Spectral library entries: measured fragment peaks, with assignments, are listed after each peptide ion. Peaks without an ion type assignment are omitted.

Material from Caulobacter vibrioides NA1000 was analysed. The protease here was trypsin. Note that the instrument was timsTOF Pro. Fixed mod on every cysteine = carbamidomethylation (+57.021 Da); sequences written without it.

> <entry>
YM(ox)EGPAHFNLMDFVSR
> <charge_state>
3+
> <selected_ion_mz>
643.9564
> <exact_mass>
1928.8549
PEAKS
> 1929.869 100 [p]
> 1619.754 57 [y14]
> 883.905 7 [y15 2+]
> 867.440 22 [y7]
> 802.329 6 [b7]
> 754.354 15 [y6]
> 717.350 7 [y12 2+]
> 665.260 18 [b6]
> 633.308 19 [y10 2+]
> 623.312 29 [y5]
> 622.626 20 [p-CH4SO 3+]
> 588.760 7 [b10 2+]
> 508.287 14 [y4]
> 497.168 11 [b4]
> 401.664 14 [b7 2+]
> 399.175 10 [internal HFN]
> 376.150 9 [b3-CH4SO]
END
Assignment confidence: 99%

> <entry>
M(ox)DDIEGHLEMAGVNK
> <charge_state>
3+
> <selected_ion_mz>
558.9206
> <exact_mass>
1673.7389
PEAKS
> 1674.736 100 [p]
> 1527.716 41 [y14]
> 1412.681 88 [y13]
> 1297.654 57 [y12]
> 1166.559 40 [y11-H2O]
> 1055.527 70 [y10]
> 980.499 11 [y9-H2O]
> 861.451 43 [y8]
> 750.307 67 [b7-CH4SO]
> 748.362 94 [y7]
> 649.330 25 [y12 2+]
> 619.320 67 [y6]
> 592.793 54 [y11 2+]
> 553.246 48 [p-NH3 3+]
> 552.914 27 [p-H2O 3+]
> 488.284 47 [y5]
> 437.211 25 [internal IEGH]
> 417.247 40 [y4]
> 378.097 38 [b3]
> 314.098 15 [b3-CH4SO]
> 261.155 28 [y2]
END
Assignment confidence: 99%